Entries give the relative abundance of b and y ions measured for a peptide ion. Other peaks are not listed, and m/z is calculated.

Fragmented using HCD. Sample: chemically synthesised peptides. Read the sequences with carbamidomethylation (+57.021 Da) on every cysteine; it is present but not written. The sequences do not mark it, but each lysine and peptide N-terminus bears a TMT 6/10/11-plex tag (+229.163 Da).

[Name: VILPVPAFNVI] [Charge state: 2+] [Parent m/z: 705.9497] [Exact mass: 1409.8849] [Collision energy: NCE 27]
m/z;abundance %;Ion
231.170;7.0;y_2
329.239;2.0;b_1
345.213;2.0;y_3
442.323;3.0;b_2
492.282;2.0;y_4
555.407;13.0;b_3
652.460;2.0;b_4
660.372;12.0;y_6
751.528;100.0;b_5
919.618;20.0;b_7
1066.686;9.0;b_8
1180.729;6.0;b_9

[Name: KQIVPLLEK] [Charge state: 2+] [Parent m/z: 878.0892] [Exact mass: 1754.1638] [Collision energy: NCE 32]
m/z;abundance %;Ion
376.276;44.0;y_1
464.323;7.0;b_4^2
505.318;17.0;y_2
512.850;2.0;b_5^2
569.392;6.0;b_6^2
587.428;35.0;b_1
618.402;13.0;y_3
625.934;4.0;b_7^2
690.455;3.0;b_8^2
715.487;23.0;b_2
731.486;3.0;y_4
828.539;100.0;y_5
927.639;82.0;b_4
1040.692;10.0;y_7
1137.776;9.0;b_6
1168.750;13.0;y_8
1250.860;10.0;b_7
1379.903;13.0;b_8

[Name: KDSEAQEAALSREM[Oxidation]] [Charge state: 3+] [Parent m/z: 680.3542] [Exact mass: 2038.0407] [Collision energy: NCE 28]
m/z;abundance %;Ion
166.053;1.0;y_1
351.731;13.0;b_2^2
395.247;1.0;b_3^2
459.768;6.0;b_4^2
495.287;4.0;b_5^2
538.229;2.0;y_4
559.316;7.0;b_6^2
623.838;11.0;b_7^2
651.313;2.0;y_5
659.356;100.0;b_8^2
694.875;7.0;b_9^2
722.350;3.0;y_6
751.417;3.0;b_10^2
793.387;3.0;y_7
922.430;1.0;y_8
1337.600;1.0;y_12

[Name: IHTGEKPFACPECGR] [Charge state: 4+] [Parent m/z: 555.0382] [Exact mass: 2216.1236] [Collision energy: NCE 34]
m/z;abundance %;Ion
175.119;9.0;y_1
232.140;2.0;y_2
240.660;8.0;b_2^2
291.184;7.0;b_3^2
309.637;27.0;y_5^2
319.695;5.0;b_4^2
343.254;12.0;b_1
375.566;39.0;b_6^3
384.216;12.0;b_5^2
389.652;8.0;y_6^2
392.171;17.0;y_3
407.917;13.0;b_7^3
456.940;28.0;b_8^3
480.313;16.0;b_2
480.619;29.0;b_9^3
521.214;12.0;y_4
533.962;16.0;b_10^3
547.231;8.0;y_9^2
562.845;68.0;b_6^2
581.361;1.0;b_3
609.327;2.0;b_12^3
618.266;100.0;y_5
684.906;12.0;b_8^2
720.424;29.0;b_9^2
725.860;4.0;y_10^2
767.425;4.0;b_5
778.297;14.0;y_6
790.382;2.0;y_11^2
800.440;8.0;b_10^2
818.892;7.0;y_12^2
849.334;12.0;y_7
869.416;3.0;y_13^2
996.403;4.0;y_8
1093.455;5.0;y_9

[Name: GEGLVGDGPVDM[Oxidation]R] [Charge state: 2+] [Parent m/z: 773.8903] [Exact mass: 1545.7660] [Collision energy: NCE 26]
m/z;abundance %;Ion
175.119;5.3;y_1
322.154;73.7;y_2
416.234;10.5;b_2
586.340;10.5;b_4
685.408;15.8;b_5
690.324;68.4;y_6
857.457;100.0;b_7
1225.626;52.6;b_11

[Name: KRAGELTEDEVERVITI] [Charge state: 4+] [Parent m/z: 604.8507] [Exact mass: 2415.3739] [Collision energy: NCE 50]
m/z;abundance %;Ion
132.102;37.0;y_1
233.150;31.0;y_2
301.205;3.0;y_5^2
334.215;39.0;b_5^3
372.268;6.0;b_2^2
405.592;8.0;b_7^3
436.298;7.0;b_4^2
445.302;3.0;y_4
448.606;7.0;b_8^3
486.949;26.0;b_9^3
500.819;63.0;b_5^2
529.963;4.0;b_10^3
557.361;24.0;b_6^2
601.403;9.0;y_5
607.885;11.0;b_7^2
658.034;8.0;b_13^3
672.406;14.0;b_8^2
729.919;100.0;b_9^2
794.441;32.0;b_10^2
829.514;13.0;y_7
908.496;7.0;b_12^2
1303.674;5.0;y_11

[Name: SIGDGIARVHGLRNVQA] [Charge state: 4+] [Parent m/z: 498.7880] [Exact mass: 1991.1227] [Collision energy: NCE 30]
m/z;abundance %;Ion
218.114;2.0;y_2
317.202;12.0;b_1
412.573;10.0;b_10^3
430.286;25.0;b_2
431.581;7.0;b_11^3
464.272;13.0;y_13^3
469.275;5.0;b_12^3
487.308;35.0;b_3
500.293;13.0;b_8^2
521.309;7.0;b_13^3
549.827;26.0;b_9^2
559.323;46.0;b_14^3
575.334;4.0;y_10^2
592.346;100.0;b_15^3
602.335;100.0;b_4
610.852;48.0;y_11^2
618.357;11.0;b_10^2
635.032;85.0;b_16^3
646.867;5.0;b_11^2
659.356;54.0;b_5
667.394;6.0;y_12^2
695.905;17.0;y_13^2
753.418;6.0;y_14^2
757.432;8.0;y_7
781.929;4.0;y_15^2

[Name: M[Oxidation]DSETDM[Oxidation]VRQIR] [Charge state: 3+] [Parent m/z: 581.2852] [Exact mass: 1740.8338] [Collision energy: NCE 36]
m/z;abundance %;Ion
175.119;100.0;y_1
288.203;16.7;y_2
336.219;33.3;y_5^2
409.737;83.3;y_6^2
416.262;33.3;y_3
467.250;8.3;y_7^2
492.233;16.7;b_2
517.774;33.3;y_8^2
579.265;16.7;b_3
582.296;8.3;y_9^2
625.812;33.3;y_10^2
683.325;25.0;y_11^2
708.307;33.3;b_4
924.382;33.3;b_6

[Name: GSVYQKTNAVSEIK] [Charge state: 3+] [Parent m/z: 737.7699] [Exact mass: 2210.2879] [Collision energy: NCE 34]
m/z;abundance %;Ion
287.192;18.8;b_1
374.224;26.1;b_2
376.276;87.0;y_1
473.292;29.0;b_3
489.360;47.8;y_2
561.340;36.2;b_6^2
611.863;18.8;b_7^2
618.402;18.8;y_3
636.355;17.4;b_4
668.885;55.1;b_8^2
704.403;59.4;b_9^2
705.434;100.0;y_4
724.448;13.0;y_9^2
753.938;42.0;b_10^2
764.414;15.9;b_5
788.477;11.6;y_10^2
797.454;10.1;b_11^2
804.503;26.1;y_5
861.975;20.3;b_12^2
870.009;10.1;y_11^2
875.540;17.4;y_6
918.517;8.7;b_13^2
989.583;10.1;y_7
1090.631;10.1;y_8

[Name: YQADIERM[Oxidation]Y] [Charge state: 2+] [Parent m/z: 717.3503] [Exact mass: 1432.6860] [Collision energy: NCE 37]
m/z;abundance %;Ion
182.081;5.0;y_1
329.117;2.0;y_2
393.234;19.0;b_1
485.218;3.0;y_3
521.292;18.0;b_2
553.296;21.0;b_7^2
592.329;11.0;b_3
626.813;1.0;b_8^2
707.356;100.0;b_4
727.344;5.0;y_5
820.440;25.0;b_5
949.483;26.0;b_6
1041.467;2.0;y_8